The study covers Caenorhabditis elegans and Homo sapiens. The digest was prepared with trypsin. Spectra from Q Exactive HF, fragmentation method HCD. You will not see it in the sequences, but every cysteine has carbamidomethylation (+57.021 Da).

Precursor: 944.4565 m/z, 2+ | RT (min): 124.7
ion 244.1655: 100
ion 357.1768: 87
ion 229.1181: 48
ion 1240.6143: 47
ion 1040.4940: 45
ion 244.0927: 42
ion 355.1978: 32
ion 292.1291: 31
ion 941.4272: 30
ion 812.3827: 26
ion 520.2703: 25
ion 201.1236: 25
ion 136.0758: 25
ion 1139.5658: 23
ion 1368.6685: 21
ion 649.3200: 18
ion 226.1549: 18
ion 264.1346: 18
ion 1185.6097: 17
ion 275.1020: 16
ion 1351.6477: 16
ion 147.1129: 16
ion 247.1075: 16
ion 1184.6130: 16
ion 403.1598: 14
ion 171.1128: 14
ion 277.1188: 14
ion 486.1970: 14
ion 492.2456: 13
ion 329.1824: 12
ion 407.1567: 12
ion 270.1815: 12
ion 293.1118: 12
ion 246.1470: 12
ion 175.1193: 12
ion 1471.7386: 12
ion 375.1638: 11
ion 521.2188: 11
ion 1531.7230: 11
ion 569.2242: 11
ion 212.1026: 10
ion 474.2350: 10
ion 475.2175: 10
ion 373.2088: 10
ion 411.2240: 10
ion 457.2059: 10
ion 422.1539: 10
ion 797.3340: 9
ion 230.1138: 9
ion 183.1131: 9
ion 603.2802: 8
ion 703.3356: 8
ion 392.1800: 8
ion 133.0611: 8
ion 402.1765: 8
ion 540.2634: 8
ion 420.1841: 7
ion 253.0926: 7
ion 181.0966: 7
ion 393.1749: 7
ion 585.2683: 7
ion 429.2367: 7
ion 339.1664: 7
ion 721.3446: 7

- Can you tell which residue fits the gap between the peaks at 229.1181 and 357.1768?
  It works out to 128.0587, which fits glutamine (Q) (residue mass 128.0586).

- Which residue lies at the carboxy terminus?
  Lysine, symbol K.

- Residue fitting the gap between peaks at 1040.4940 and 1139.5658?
  That is a gap of 99.0718, so it matches valine (V) (residue mass 99.0684).

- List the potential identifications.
  LDQYQTVVEYEFEPK (0.99)

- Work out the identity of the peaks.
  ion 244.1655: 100 [y2]
ion 357.1768: 87 [b3]
ion 229.1181: 48 [b2]
ion 1240.6143: 47 [y10]
ion 1040.4940: 45 [y8]
ion 244.0927: 42 [int DQ]
ion 355.1978: 32 [y3-H2O]
ion 292.1291: 31 [int QY]
ion 941.4272: 30 [y7]
ion 812.3827: 26 [y6]
ion 520.2703: 25 [?]
ion 201.1236: 25 [a2]
ion 136.0758: 25 [Y immonium]
ion 1139.5658: 23 [y9]
ion 1368.6685: 21 [y11]
ion 649.3200: 18 [y5]
ion 226.1549: 18 [y2-H2O]
ion 264.1346: 18 [int QY-CO]
ion 1185.6097: 17 [?]
ion 275.1020: 16 [int EY-H2O]
ion 1351.6477: 16 [y11-NH3]
ion 147.1129: 16 [y1]
ion 247.1075: 16 [?]
ion 1184.6130: 16 [?]
ion 403.1598: 14 [?]
ion 171.1128: 14 [?]
ion 277.1188: 14 [int EF]
ion 486.1970: 14 [?]
ion 492.2456: 13 [int YQTV]
ion 329.1824: 12 [a3]
ion 407.1567: 12 [int DQY]
ion 270.1815: 12 [?]
ion 293.1118: 12 [int EY]
ion 246.1470: 12 [?]
ion 175.1193: 12 [?]
ion 1471.7386: 12 [?]
ion 375.1638: 11 [int YQT-H2O]
ion 521.2188: 11 [?]
ion 1531.7230: 11 [y12]
ion 569.2242: 11 [int EYEF]
ion 212.1026: 10 [int QT-H2O]
ion 474.2350: 10 [?]
ion 475.2175: 10 [?]
ion 373.2088: 10 [y3]
ion 411.2240: 10 [?]
ion 457.2059: 10 [?]
ion 422.1539: 10 [int EYE]
ion 797.3340: 9 [?]
ion 230.1138: 9 [int QT]
ion 183.1131: 9 [?]
ion 603.2802: 8 [?]
ion 703.3356: 8 [?]
ion 392.1800: 8 [int VEY]
ion 133.0611: 8 [?]
ion 402.1765: 8 [?]
ion 540.2634: 8 [?]
ion 420.1841: 7 [?]
ion 253.0926: 7 [?]
ion 181.0966: 7 [?]
ion 393.1749: 7 [int YQT]
ion 585.2683: 7 [?]
ion 429.2367: 7 [int TVVE]
ion 339.1664: 7 [b3-H2O]
ion 721.3446: 7 [?]

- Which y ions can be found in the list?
  y1, y2, y3, y5, y6, y7, y8, y9, y10, y11 and y12.

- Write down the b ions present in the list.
  b2 and b3.

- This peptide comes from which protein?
  Vitellogenin-6 (vit-6, P18948, Caenorhabditis elegans), residues 1221 to 1235.